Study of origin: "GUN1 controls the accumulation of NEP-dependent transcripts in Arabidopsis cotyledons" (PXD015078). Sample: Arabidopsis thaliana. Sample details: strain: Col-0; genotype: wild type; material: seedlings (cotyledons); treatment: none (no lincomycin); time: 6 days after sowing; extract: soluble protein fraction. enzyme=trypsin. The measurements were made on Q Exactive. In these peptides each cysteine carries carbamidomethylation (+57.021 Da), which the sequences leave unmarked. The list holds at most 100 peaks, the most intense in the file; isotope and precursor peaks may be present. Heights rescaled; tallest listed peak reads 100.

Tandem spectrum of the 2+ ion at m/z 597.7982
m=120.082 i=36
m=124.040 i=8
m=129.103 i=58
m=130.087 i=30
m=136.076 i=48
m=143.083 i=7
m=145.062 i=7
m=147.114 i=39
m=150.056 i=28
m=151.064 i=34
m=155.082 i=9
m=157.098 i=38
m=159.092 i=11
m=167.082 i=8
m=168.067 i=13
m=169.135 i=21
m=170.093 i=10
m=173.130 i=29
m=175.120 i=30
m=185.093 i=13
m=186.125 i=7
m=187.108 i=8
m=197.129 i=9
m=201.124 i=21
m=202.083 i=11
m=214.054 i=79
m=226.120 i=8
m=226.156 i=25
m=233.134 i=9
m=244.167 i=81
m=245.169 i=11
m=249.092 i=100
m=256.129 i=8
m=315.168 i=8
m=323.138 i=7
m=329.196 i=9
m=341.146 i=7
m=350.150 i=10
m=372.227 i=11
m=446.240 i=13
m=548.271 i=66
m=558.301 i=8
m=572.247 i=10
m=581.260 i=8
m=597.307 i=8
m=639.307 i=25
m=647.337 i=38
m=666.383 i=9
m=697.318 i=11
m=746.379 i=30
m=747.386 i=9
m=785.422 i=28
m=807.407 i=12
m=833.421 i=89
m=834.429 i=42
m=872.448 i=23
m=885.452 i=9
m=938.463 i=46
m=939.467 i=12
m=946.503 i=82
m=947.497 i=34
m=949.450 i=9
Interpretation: TM[+15.9949]ISTSWGAPK
Confidence: 99%
Modifications: oxidation on M2 | Molecular formula: C52H83N13O17S | Cleavages seen: 7 of 10 | Residues the ladder does not order: T1-M2, T5-S6, G8-A9
Peak labels: 129.103 y1-H2O, 130.087 y1-NH3, 147.114 y1, 159.092 imm W, 185.093 b2-CH4SO, 226.120 int GAP, 226.156 y2-H2O, 244.167 y2, 245.169 y2 13C, 249.092 b2, 372.227 y4, 558.301 y5, 746.379 y7, 747.386 y7 13C, 833.421 y8, 834.429 y8 13C, 946.503 y9